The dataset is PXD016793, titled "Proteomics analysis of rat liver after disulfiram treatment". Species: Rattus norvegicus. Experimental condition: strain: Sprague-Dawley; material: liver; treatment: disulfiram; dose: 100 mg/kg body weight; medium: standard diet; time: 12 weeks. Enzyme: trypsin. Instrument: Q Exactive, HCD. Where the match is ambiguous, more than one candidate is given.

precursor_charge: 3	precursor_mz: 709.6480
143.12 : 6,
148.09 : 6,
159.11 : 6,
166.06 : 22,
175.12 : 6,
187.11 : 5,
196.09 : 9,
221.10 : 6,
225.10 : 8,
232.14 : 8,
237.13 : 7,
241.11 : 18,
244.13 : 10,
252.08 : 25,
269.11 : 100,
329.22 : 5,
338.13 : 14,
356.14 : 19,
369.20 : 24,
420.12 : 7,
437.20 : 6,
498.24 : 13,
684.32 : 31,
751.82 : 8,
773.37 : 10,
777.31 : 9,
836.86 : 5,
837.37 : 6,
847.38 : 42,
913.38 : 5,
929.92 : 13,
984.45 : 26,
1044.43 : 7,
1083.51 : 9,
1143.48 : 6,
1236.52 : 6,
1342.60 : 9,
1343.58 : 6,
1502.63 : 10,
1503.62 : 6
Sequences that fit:
1. MHSVGIC[Carbamidomethyl]GSDVHYWEHGR: 99%
Elemental formula: C91H131N29O27S2 | Calculated monoisotopic mass: 2125.9211 Da | Matched intensity: 78% | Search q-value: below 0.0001 | Taxon: Rattus norvegicus | Stretches of unproven order: M1-H2, G5-I6, G8-D10
Labelled peaks: int. SV-CO at 159.11; y1 at 175.12; int. SV at 187.11; int. HS at 225.10; y2 at 232.14; int. VH at 237.13; a2 at 241.11; int. SVG at 244.13; b2 at 269.11; b3-H2O at 338.13; b3 at 356.14; y3 at 369.20; int. C[Carbamidomethyl]GSD at 420.12; b4-H2O at 437.20; y4 at 498.24; y5 at 684.32; y12++ at 751.82; y14++ at 836.86; y14++ M+1 at 837.37; y6 at 847.38; y16++ at 929.92; y7 at 984.45; b10 at 1044.43; y8 at 1083.51; b11 at 1143.48; y11 at 1342.60; y12 at 1502.63